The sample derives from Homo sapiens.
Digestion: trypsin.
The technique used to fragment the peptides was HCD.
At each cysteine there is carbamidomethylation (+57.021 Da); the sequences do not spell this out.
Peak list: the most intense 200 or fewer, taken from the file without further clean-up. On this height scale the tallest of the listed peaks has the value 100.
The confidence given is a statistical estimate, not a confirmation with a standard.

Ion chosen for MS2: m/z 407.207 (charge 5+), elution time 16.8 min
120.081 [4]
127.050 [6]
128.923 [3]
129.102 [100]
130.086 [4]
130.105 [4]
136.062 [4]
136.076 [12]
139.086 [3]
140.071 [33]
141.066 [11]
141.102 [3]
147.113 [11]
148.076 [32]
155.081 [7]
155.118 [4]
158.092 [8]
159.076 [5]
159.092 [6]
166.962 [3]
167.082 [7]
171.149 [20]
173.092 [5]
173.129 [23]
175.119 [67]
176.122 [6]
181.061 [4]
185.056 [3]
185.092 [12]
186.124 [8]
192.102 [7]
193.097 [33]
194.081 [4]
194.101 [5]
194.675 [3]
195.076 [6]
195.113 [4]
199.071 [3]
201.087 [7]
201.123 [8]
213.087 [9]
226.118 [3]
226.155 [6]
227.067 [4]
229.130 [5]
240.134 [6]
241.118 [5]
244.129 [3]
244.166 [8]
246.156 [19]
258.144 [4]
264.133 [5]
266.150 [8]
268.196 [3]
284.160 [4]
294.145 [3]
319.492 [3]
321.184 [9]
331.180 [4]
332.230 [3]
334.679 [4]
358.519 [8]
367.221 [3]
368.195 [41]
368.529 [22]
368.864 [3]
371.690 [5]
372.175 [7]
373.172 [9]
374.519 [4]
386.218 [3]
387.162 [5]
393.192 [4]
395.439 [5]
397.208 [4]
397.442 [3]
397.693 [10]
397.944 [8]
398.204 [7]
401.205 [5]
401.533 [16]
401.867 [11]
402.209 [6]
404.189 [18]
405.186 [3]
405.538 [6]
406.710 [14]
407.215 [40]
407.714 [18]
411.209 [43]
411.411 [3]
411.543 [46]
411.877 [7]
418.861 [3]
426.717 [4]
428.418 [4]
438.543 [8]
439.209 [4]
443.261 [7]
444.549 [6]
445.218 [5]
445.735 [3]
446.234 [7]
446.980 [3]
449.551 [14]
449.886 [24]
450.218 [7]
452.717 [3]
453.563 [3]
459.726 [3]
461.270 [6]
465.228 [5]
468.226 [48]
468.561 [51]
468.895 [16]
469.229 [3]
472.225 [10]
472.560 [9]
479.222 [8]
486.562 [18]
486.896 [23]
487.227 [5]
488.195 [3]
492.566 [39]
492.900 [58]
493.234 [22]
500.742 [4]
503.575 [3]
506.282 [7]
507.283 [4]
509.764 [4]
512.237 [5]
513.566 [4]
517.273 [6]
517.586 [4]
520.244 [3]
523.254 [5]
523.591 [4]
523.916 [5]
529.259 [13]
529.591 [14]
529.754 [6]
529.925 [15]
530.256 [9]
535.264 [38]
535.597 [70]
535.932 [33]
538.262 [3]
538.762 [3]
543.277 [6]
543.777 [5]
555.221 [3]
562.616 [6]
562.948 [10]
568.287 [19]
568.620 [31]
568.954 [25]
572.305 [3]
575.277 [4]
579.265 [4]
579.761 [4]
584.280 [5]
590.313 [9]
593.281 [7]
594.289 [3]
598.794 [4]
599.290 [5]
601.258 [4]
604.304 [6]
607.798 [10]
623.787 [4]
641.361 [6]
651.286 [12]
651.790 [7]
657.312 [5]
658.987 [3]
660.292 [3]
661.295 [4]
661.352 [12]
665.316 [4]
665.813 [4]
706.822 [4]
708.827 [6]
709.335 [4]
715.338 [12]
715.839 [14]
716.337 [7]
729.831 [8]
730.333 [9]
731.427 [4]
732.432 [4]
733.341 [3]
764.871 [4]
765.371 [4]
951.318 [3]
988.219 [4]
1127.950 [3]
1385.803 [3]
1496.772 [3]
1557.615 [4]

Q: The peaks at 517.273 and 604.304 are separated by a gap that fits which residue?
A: The spacing comes out at 87.031. That corresponds to serine (S), residue mass 87.032.

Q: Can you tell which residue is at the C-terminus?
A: R = arginine.

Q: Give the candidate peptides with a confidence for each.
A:
1. ETVVKEDEGRRESINDR - 0.99

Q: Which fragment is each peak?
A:
y1+ +R	175.119
y3+ +ND	404.189
y4+ +I	517.273
y5+ +S	604.304
y6+ +E	733.341
y9+++ +GRR	368.195
y10+++ +E	411.209
y11+++ +D	449.551
y12+++ +E	492.566
y13+++ +K	535.264
y14+++ +V	568.287
b7++	401.205
y1-NH3+	158.092
y3-NH3+	387.162
y5-NH3++	294.145
y6-H2O+	715.338
y9-NH3++	543.277
y10-NH3++	607.798
y11-NH3++	665.316
y12-NH3++	729.831
b2-H2O+	213.087
internal-KED	373.172
y1+ iso1	176.122
y9+++ iso1	368.529
y9+++ iso2	368.864
y10+++ iso1	411.543
y10+++ iso2	411.877
y12+++ iso1	492.900
y12+++ iso2	493.234
y13+++ iso1	535.597
y13+++ iso2	535.932
y9-NH3++ iso1	543.777
y14+++ iso1	568.620
y14+++ iso2	568.954
y11-NH3++ iso1	665.813
y6-H2O+ iso1	716.337
y12-NH3++ iso1	730.333

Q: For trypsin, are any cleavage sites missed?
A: 3, after K5, R10 and R11.